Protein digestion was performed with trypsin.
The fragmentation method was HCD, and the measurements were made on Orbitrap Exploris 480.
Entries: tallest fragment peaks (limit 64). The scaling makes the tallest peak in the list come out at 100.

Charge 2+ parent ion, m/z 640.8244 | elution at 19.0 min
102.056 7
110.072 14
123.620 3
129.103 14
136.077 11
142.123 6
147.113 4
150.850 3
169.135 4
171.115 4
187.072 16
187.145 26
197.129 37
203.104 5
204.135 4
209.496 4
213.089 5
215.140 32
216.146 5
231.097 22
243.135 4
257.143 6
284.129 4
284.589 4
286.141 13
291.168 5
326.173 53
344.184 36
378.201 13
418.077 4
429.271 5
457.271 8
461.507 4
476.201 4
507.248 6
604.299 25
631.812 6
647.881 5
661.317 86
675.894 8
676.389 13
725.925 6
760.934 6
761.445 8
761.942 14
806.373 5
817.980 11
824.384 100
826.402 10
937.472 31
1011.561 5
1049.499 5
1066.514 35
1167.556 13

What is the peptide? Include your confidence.
ITEIYGPESSGK
ID confidence: 0.99

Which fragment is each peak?
y1	147.113
y2	204.135
y3	291.168
y4	378.201
y5	507.248
y6	604.299
y7	661.317
y8	824.384
y9	937.472
y10	1066.514
y11	1167.556
b2	215.140
b3	344.184
b4	457.271
y1-H2O	129.103
y8-H2O	806.373
y10-NH3	1049.499
b2-H2O	197.129
b3-H2O	326.173
a2	187.145
a4	429.271
precursor-H2O++	631.812
int TE-CO	203.104
int TE-H2O	213.089
int TE	231.097
int EI	243.135
int GPE	284.129
imm E	102.056
imm Y	136.077